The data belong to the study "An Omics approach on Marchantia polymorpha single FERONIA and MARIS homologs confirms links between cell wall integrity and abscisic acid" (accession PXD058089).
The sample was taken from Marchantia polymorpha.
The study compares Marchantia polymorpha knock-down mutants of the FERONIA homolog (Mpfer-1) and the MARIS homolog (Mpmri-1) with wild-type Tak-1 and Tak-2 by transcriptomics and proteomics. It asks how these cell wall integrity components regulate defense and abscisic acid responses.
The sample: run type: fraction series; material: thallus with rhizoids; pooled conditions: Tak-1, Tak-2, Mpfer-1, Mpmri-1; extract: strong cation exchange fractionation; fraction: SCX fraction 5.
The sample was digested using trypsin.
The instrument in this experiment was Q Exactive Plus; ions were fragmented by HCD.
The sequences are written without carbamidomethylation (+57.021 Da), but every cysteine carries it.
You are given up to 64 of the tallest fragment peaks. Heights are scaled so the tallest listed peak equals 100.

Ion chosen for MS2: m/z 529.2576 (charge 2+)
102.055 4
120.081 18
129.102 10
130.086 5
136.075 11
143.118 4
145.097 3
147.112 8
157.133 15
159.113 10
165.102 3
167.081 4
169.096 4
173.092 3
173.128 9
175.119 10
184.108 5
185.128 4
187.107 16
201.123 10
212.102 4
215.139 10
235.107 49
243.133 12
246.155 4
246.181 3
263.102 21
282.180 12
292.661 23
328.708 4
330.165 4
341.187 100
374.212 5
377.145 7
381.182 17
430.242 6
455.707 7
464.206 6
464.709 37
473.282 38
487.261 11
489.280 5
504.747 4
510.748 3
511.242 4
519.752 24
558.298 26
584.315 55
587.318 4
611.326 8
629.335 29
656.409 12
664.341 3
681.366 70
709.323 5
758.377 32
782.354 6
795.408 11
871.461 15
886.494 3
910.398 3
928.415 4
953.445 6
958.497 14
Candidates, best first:
* DFNPPGPTGR [very strong]
PTMs: none | Elemental formula: C46H68N14O15 | Calculated monoisotopic mass: 1056.4989 Da | Error: +1.7 ppm | Intensity explained: 45% | Backbone bonds with an ion: 6 of 9 | Species: Marchantia polymorpha | Precursor neutral mass: 1056.501 Da
Ions assigned: 120.081 is imm F, 175.119 is y1, 184.108 is internal NP-CO, 212.102 is internal NP, 235.107 is a2, 263.102 is b2, 292.661 is y6++, 341.187 is y7++, 377.145 is b3, 430.242 is y4, 487.261 is y5, 584.315 is y6, 664.341 is y7-NH3, 681.366 is y7, 795.408 is y8